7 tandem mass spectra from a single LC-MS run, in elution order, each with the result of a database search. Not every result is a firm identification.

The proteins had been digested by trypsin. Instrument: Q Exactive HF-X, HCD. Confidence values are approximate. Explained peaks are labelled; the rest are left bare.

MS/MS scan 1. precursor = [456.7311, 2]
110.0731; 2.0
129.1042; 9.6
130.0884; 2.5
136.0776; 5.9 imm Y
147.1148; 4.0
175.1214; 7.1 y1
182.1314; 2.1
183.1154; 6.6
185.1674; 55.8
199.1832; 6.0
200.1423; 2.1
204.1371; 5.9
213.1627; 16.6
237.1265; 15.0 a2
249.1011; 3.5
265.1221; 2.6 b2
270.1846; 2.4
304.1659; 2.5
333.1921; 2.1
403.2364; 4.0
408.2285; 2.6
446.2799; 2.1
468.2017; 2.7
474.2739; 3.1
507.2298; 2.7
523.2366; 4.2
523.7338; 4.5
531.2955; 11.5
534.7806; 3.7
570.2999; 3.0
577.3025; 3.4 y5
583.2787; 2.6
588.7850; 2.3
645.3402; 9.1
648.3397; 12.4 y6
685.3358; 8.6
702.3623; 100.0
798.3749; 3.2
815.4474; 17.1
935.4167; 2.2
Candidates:
* TYASDSIR (90%)
Precursor error: +14.0 ppm
Neutral mass: 911.448 Da

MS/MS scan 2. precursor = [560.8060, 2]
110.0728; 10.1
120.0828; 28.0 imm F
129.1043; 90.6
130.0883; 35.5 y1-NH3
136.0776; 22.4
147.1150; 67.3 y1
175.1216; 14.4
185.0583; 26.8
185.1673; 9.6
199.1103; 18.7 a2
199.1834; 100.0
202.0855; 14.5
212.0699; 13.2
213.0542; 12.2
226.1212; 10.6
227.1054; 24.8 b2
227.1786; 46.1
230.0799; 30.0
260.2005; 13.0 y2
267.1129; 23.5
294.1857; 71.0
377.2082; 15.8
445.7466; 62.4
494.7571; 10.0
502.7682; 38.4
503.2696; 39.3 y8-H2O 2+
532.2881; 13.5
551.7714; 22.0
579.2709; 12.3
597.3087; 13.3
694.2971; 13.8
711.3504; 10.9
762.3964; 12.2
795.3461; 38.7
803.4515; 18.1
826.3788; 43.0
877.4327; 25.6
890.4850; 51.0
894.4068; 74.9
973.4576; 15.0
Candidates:
* PEFTKEEIK (90%)
Precursor error: +14.5 ppm
Neutral mass: 1119.597 Da

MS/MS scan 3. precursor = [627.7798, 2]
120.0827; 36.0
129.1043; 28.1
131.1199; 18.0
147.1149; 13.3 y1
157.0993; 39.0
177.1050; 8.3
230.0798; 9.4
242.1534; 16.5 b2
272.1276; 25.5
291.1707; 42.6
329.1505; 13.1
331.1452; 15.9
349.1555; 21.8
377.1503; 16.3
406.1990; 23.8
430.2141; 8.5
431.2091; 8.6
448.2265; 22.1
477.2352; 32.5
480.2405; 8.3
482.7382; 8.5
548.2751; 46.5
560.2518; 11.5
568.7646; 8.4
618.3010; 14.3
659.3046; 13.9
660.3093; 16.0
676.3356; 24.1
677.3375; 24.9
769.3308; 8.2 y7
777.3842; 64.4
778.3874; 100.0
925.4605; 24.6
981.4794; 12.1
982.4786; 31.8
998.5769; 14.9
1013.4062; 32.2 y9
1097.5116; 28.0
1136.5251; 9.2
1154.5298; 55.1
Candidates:
* LQDESSDAMMK (90%)
Precursor error: +14.5 ppm
Neutral mass: 1253.545 Da

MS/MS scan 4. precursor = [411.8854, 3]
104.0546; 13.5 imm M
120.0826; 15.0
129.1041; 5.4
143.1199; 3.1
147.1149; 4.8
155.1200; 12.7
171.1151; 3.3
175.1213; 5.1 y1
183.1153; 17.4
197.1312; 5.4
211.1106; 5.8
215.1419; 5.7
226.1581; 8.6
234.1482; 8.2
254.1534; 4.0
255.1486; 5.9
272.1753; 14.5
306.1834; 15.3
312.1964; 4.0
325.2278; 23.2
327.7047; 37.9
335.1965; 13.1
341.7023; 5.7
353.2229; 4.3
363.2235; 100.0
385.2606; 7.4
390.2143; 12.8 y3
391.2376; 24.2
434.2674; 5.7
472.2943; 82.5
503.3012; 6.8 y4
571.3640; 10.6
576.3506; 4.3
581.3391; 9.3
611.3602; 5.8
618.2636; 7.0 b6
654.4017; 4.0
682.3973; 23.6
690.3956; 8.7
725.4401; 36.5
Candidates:
* KMDAGDILSQR (90%)
Precursor error: +13.0 ppm
Neutral mass: 1232.634 Da

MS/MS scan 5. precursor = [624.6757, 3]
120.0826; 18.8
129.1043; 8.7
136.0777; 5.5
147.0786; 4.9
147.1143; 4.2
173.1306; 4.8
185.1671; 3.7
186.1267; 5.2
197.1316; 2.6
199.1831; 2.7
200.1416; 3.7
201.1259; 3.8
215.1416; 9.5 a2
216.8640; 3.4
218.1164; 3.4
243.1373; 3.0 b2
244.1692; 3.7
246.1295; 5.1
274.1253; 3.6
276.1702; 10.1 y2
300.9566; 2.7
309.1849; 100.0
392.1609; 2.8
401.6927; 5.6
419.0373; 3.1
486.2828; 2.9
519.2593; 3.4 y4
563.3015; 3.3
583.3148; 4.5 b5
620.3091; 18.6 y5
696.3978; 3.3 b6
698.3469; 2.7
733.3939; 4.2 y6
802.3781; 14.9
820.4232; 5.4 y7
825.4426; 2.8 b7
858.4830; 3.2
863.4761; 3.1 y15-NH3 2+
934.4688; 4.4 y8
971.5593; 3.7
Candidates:
* ELPKDLEINSITQDTR (90%)
Precursor error: +22.2 ppm
Neutral mass: 1871.005 Da

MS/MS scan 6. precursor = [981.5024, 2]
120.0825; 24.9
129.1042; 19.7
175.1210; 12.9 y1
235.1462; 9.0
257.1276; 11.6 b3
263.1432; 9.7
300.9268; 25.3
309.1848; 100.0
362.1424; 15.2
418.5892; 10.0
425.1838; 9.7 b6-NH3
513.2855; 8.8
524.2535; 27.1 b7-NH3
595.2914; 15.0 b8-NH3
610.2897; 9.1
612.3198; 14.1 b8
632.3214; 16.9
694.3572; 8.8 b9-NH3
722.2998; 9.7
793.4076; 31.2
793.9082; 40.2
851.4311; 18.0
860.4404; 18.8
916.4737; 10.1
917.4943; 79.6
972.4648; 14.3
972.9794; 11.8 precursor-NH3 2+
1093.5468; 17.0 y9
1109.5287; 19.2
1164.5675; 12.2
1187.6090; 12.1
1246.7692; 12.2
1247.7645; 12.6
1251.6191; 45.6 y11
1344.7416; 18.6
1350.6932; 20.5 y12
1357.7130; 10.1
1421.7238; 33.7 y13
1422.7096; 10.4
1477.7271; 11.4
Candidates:
* AANAGGVAVSALEM[Oxidation]SQNSIR (80%)
* AANAGGVAVSALEM[Oxidation]SQNSLR (10%)
I/L variants: identical fragment masses.
Neutral mass: 1960.990 Da

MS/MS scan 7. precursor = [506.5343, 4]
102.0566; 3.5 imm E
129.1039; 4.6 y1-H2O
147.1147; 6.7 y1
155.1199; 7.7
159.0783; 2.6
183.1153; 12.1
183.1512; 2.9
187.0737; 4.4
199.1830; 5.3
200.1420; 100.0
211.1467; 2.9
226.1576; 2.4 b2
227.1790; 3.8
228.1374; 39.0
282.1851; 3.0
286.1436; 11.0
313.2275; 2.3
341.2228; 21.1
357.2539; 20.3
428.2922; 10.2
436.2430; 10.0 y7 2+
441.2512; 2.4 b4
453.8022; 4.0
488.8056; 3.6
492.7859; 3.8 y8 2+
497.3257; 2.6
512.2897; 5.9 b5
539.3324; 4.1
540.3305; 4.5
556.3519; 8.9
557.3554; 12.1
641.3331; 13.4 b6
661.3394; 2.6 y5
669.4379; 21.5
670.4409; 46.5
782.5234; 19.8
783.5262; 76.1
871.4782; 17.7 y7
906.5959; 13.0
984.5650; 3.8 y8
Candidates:
* KPSQAEIDAVLPLVDYHK (90%)
Precursor error: +14.6 ppm
Neutral mass: 2022.108 Da
Further peaks fit a co-eluting peptide: NLLLQAPLK [z=2] - 228.1374 (b2); 341.2228 (b3); 357.2539 (y3); 428.2922 (y4); 556.3519 (y5); 669.4379 (y6); 782.5234 (y7)